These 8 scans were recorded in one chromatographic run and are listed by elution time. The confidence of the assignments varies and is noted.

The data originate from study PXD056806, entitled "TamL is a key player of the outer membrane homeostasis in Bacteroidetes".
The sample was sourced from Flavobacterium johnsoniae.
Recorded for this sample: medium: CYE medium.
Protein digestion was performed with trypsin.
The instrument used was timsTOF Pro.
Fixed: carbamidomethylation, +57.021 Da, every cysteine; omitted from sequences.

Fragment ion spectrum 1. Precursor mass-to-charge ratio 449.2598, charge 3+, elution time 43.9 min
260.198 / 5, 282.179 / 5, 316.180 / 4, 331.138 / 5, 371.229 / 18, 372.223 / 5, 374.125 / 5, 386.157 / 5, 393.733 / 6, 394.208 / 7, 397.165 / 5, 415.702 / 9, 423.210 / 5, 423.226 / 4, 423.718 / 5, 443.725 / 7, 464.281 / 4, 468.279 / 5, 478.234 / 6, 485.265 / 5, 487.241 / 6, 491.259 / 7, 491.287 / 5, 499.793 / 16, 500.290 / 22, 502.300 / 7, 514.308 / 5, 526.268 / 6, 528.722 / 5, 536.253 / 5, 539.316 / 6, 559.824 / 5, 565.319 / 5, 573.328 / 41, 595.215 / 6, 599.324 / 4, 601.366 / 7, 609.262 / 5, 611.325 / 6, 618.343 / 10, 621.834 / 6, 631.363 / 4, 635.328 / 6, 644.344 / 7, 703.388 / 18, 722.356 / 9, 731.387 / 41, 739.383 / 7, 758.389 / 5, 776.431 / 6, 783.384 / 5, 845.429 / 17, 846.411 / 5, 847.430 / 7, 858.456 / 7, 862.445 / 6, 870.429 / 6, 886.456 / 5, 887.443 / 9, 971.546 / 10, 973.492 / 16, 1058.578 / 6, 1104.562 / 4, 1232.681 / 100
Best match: LSFGRPSVNQLK
Probability: 90%
Precursor mass error: +4.6 ppm | Matched intensity: 32% | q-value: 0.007 | From protein: Putative NADPH-quinone reductase (Modulator of drug activity B) (SAMN05444388_1021, A0A1M5IAZ4) | Species: Flavobacterium johnsoniae
Fragment annotation:
y2: 260.198
y3-NH3: 371.229
y9²⁺: 499.793
y4: 502.300
internal-PSVNQ: 526.268
y10²⁺: 573.328
y5: 601.366
y11: 1232.681

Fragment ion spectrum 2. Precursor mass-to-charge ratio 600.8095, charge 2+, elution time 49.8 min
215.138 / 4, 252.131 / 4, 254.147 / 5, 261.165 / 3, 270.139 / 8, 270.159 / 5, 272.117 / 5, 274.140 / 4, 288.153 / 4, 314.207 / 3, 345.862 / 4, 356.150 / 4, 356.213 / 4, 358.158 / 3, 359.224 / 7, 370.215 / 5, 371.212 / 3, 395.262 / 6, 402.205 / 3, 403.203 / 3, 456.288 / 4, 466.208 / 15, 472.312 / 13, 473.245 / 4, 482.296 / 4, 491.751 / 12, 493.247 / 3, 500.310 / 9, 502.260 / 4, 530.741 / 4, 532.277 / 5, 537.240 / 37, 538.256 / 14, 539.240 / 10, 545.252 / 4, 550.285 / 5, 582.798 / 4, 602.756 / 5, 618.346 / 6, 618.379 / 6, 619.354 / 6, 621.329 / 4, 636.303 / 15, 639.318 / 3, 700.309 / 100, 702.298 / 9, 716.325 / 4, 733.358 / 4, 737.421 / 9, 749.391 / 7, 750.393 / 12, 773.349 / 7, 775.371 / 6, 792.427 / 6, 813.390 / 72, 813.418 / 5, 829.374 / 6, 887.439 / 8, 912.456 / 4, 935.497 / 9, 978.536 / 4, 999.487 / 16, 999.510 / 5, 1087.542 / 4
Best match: unassigned
Part of the spectrum fits: LSSVLYASM(ox)GR/2 at m/z 600.31, with b3 288.153, y4 466.208, b5 500.310, y6 700.309, y7 813.390, y8 912.456, y9 999.487

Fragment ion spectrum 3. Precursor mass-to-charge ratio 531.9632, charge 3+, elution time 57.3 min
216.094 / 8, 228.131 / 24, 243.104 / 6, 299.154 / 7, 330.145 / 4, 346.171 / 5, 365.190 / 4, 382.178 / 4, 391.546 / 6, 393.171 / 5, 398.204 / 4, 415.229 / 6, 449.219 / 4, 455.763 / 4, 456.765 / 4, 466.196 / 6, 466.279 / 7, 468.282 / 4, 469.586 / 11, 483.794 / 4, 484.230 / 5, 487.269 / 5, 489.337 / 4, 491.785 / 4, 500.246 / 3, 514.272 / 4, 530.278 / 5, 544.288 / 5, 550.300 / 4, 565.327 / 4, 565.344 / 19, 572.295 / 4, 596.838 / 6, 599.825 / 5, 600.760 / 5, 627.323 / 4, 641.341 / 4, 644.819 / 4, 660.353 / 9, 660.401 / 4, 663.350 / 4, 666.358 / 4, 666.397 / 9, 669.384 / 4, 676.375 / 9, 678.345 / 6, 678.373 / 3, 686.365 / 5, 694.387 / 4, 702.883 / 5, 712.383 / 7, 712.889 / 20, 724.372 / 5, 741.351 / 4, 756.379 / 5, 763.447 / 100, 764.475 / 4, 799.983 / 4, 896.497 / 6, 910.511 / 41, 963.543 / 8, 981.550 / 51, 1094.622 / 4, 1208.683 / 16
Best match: unidentified

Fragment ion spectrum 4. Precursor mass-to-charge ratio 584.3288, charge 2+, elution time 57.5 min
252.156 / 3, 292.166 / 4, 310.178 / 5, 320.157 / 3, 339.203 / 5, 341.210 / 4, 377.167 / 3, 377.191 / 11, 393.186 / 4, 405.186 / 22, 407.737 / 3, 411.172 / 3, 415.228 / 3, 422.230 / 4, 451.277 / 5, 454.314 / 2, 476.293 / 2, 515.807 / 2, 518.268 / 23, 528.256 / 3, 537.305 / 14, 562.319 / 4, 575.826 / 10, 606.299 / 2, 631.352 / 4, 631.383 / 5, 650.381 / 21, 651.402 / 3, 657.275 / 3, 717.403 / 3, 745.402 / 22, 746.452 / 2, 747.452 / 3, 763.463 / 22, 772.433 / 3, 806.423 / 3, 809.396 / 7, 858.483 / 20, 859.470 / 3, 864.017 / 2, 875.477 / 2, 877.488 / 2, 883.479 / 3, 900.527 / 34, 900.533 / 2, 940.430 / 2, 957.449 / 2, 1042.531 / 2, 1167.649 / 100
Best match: unassigned

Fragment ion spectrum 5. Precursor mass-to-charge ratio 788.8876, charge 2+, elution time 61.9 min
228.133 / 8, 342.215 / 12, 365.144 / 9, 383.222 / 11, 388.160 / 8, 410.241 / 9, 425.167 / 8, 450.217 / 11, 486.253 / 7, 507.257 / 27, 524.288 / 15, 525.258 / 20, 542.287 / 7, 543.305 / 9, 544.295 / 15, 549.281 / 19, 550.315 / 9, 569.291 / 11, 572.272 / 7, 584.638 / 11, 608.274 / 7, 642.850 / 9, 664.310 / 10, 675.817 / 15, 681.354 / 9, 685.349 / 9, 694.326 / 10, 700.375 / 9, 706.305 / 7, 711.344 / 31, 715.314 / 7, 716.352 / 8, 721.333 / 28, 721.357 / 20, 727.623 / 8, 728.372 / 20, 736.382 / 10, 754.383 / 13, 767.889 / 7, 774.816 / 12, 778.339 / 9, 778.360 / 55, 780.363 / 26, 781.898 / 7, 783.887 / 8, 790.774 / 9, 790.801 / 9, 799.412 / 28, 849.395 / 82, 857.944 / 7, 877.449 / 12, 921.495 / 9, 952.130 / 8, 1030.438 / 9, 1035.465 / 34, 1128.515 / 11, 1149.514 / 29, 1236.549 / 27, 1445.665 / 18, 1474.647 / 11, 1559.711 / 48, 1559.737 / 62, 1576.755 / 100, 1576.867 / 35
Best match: no peptide assigned

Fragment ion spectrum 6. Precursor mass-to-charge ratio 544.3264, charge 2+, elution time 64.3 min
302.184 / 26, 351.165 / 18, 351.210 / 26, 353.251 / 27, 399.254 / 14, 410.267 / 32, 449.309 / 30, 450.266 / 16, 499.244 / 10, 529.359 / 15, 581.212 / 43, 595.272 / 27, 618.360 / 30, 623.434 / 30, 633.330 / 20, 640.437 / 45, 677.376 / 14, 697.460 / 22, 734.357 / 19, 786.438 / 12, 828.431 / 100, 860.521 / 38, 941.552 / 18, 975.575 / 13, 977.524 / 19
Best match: unidentified

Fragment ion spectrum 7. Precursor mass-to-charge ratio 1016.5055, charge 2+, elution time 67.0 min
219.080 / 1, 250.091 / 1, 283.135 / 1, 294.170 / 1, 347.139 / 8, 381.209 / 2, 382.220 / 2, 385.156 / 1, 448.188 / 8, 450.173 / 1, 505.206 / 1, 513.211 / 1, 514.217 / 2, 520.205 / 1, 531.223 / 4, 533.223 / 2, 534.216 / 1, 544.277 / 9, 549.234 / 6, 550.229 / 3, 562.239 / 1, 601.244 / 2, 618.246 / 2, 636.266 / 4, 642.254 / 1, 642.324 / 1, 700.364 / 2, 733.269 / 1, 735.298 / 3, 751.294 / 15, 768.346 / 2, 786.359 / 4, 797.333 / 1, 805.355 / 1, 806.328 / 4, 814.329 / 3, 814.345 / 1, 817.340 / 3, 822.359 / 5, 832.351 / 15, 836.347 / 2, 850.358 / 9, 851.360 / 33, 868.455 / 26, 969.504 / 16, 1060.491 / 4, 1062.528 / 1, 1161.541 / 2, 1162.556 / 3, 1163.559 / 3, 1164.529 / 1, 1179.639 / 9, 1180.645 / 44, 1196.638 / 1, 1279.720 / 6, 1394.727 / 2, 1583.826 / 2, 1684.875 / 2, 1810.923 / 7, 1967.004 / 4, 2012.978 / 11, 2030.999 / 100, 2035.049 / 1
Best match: no confident match
Part of the spectrum fits: M(ox)AQTTSDVPITPAGVYSFK/2 at m/z 1015.00, with b2 219.080, b3 347.139, b4 448.188, y4 544.277, b5 549.234, b6 636.266, y6 700.364, b7 751.294, b8 850.358, y8 868.455, y9 969.504, b10 1060.491, b11 1161.541, y11 1179.639, y17 1810.923

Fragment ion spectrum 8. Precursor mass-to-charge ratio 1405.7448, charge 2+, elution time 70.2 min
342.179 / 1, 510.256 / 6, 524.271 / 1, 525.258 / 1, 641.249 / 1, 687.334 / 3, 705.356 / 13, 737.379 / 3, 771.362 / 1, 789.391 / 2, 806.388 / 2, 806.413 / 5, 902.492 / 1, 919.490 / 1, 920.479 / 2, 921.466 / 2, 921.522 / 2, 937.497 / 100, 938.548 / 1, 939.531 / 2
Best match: no reliable match